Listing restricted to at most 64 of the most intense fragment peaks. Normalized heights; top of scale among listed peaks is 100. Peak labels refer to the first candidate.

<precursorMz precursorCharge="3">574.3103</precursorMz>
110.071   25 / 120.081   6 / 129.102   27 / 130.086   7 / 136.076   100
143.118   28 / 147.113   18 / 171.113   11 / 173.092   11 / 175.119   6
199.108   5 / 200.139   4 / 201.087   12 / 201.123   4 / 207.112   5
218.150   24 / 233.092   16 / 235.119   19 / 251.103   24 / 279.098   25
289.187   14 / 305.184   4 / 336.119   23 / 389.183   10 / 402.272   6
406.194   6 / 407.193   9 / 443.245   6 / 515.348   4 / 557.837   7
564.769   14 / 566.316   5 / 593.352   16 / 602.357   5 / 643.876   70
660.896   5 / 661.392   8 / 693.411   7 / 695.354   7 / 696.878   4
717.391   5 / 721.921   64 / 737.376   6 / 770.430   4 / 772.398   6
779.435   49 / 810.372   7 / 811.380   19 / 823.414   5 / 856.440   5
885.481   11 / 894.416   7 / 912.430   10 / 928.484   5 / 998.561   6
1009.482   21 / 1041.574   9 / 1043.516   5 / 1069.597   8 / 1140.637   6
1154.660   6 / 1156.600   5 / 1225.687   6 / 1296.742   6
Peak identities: 129.10 (y1-H2O) | 130.09 (y1-NH3) | 136.08 (immonium Y) | 147.11 (y1) | 173.09 (internal TA) | 200.14 (y2-H2O) | 201.12 (y2-NH3) | 218.15 (y2) | 251.10 (a2) | 279.10 (b2) | 289.19 (y3) | 336.12 (b3) | 402.27 (y4) | 557.84 (y10++) | 593.35 (y11++) | 643.88 (y12++) | 693.41 (y13++) | 721.92 (y14++) | 770.43 (y15-H2O++) | 779.44 (y15++)
Call: YDGVTASNRLEILAAK
Probability correct: 0.90
Modified residues: none | Mass error: -3.8 ppm | From protein: Ribosomal subunit interface protein (Celly_2921, F0RC74) | Location: 7-22 | Protein's organism: Cellulophaga lytica | Observed mass: 1719.909 Da | Cleavage: one end was not made by the enzyme

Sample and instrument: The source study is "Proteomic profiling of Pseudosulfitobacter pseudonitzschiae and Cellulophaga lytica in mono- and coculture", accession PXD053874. Species in the dataset: Cellulophaga lytica and Pseudosulfitobacter pseudonitzschiae. Sample conditions: material: cells from agar colonies; medium: RMAR agar (1.2% agar). Cleaved with trypsin. Instrument and fragmentation method: Orbitrap Exploris 480, HCD.